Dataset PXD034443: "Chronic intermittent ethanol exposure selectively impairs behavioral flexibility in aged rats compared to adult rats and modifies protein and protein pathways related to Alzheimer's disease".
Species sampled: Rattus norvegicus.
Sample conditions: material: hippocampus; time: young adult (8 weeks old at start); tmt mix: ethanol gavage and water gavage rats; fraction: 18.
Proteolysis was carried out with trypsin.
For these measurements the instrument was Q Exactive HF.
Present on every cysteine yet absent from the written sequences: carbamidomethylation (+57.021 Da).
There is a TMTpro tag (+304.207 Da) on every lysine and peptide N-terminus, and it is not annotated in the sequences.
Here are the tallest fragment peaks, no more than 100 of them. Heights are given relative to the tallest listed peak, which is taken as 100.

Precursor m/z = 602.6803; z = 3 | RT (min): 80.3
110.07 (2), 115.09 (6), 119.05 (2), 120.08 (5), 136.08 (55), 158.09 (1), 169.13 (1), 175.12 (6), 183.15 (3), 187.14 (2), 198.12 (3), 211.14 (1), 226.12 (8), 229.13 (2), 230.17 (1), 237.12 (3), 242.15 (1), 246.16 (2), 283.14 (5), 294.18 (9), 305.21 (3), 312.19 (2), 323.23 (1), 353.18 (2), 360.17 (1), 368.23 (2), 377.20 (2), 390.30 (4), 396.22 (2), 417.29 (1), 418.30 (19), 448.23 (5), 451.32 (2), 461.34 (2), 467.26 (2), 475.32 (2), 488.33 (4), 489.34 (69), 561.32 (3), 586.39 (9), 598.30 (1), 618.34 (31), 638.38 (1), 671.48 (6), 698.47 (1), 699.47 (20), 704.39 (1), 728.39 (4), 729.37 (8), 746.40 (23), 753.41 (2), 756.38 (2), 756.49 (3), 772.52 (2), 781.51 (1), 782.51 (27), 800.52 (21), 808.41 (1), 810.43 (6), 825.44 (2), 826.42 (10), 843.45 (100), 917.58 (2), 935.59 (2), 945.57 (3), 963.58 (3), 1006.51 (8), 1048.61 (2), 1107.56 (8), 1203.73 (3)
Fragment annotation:
* 175.12 = y(1) +R
* 246.16 = y(2) +A
* 377.20 = y(3) +M
* 448.23 = y(4) +A
* 561.32 = y(5) +L
* 618.34 = y(6) +G
* 746.40 = y(7) +Q
* 843.45 = y(8) +P
* 1006.51 = y(9) +Y
* 1107.56 = y(10) +T
* 418.30 = b(1) +L
* 489.34 = b(2) +A
* 586.39 = b(3) +P
* 699.47 = b(4) +I
* 800.52 = b(5) +T
* 963.58 = b(6) +Y
* 158.09 = y(1)-17
* 229.13 = y(2)-17
* 360.17 = y(3)-17
* 729.37 = y(7)-17
* 826.42 = y(8)-17
* 782.51 = b(5)-18
* 945.57 = b(6)-18
* 390.30 = a(1)
* 461.34 = a(2)
* 671.48 = a(4)
* 772.52 = a(5)
* 935.59 = a(6)
* 183.15 = int PI-28
* 198.12 = int PQ-28
* 211.14 = int PI
* 226.12 = int PQ
* 242.15 = int GLA
* 283.14 = int PQG
* 294.18 = int PIT-18
* 312.19 = int PIT
* 396.22 = int PQGL
* 467.26 = int PQGLA
* 598.30 = int PQGLAM
* 136.08 = Y immonium
* 305.21 = tag ion
Sequences that fit:
1) LAPITYPQGLAMAR, 99%
Modifications: only the fixed ones; Elemental formula: C76[13C]7H137N19[15N]2O21S; Mass error: -0.2 ppm; From protein: Rac family small GTPase 3 (Rac3, M0R5T4)